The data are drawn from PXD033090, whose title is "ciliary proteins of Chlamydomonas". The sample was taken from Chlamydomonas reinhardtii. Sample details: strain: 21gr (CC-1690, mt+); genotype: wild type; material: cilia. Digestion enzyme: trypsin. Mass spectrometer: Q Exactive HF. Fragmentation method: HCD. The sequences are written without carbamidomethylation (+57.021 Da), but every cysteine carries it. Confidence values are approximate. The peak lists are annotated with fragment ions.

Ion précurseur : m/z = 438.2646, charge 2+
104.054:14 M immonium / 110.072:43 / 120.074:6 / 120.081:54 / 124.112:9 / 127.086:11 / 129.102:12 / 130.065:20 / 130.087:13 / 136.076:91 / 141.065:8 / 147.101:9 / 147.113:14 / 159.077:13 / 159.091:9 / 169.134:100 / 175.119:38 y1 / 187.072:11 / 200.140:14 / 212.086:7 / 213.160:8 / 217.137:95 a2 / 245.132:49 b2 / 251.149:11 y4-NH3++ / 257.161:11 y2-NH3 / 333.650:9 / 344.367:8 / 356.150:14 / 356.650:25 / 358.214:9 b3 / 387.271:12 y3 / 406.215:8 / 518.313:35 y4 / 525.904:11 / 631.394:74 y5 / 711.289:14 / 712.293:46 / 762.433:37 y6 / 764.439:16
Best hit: IMLMIVR
Conf.: firm
Modifications: none; Formula: C39H74N10O8S2; Calculated monoisotopic mass: 874.5133 Da; Matched intensity: 39%; Bond coverage: 5 of 6; Source protein: Lebercilin domain-containing protein (CHLRE_14g612750v5, A0A2K3CXC7); Location: 314-320; Protein's organism: Chlamydomonas reinhardtii; Observed mass: 874.515 Da